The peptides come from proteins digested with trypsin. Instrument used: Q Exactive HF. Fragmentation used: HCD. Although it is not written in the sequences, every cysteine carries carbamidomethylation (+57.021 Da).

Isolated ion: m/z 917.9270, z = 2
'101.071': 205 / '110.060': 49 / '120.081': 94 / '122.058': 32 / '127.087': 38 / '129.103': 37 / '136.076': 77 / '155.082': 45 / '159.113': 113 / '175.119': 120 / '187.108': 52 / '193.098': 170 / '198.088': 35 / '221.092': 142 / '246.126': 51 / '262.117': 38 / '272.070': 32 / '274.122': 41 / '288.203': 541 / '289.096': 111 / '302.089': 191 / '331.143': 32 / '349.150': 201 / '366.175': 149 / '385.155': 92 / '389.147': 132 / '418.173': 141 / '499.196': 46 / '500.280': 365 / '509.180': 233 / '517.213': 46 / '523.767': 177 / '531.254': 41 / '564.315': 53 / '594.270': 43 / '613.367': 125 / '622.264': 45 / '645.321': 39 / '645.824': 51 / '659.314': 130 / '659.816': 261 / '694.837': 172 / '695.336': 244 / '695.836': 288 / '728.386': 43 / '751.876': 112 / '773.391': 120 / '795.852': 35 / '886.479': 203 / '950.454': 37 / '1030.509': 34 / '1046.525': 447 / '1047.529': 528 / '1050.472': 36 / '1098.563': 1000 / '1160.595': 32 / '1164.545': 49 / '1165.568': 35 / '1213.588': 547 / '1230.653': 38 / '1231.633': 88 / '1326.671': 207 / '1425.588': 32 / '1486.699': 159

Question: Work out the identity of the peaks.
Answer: y1 (175.119), y2 (288.203), y4 (500.280), y5 (613.367), y6 (773.391), y7 (886.479), y9 (1098.563), y10 (1213.588), y11 (1326.671), y12 (1486.699), b2 (221.092), b3 (349.150), b4 (509.180), b5 (622.264), b3-18 (331.143), a2 (193.098), a5 (594.270), internal CI-28 (246.126), internal CI (274.122), internal QC (289.096), internal CID (389.147), Q immonium (101.071), Y immonium (136.076)

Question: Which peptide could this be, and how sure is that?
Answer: GYQCIDPDLCLPDIR
Certainty: almost certain

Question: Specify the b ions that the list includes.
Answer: b2, b3, b4 and b5.